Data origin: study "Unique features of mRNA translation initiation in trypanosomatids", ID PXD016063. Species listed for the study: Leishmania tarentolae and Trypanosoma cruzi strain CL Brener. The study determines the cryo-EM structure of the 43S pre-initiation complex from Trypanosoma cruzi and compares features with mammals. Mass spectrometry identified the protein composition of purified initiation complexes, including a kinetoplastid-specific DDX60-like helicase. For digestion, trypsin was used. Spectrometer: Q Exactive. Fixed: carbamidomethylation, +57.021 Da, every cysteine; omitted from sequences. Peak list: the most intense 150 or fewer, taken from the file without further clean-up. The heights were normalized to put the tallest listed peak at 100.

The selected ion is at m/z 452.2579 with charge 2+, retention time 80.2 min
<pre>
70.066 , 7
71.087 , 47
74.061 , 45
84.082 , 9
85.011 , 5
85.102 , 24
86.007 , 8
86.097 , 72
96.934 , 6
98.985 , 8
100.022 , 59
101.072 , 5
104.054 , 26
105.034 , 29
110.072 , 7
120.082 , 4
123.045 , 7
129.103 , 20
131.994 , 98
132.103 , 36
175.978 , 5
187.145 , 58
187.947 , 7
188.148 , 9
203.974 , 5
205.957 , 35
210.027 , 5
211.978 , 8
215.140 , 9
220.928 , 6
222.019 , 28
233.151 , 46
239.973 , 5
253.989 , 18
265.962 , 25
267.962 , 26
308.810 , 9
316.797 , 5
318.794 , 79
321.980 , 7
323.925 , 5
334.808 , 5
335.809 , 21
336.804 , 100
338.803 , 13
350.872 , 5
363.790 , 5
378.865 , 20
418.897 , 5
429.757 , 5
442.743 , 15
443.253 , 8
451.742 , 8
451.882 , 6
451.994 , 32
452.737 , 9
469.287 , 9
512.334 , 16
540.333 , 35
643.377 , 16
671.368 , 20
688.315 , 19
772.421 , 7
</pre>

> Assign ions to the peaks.
132.103,y1
233.151,y2
469.287,b4
540.333,b5
671.368,b6
772.421,b7
215.140,y2-H2O
512.334,a5
643.377,a6
443.253,parent-H2O^2+
74.061,immonium T
86.097,immonium L/I
101.072,immonium Q
104.054,immonium M

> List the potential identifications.
  ARLQAMTL | 0.95

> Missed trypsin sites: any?
1 missed: after R2.

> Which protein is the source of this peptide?
Translation initiation factor, putative (Tc00.1047053507063.20, Q4E030, Trypanosoma cruzi), residues 336 to 343; number of other genes with the same peptide: 1.

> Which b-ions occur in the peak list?
b4, b5, b6 and b7.

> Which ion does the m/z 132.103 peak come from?
The identity of the m/z 132.103 peak is y1: the last residue (L), charge 1+.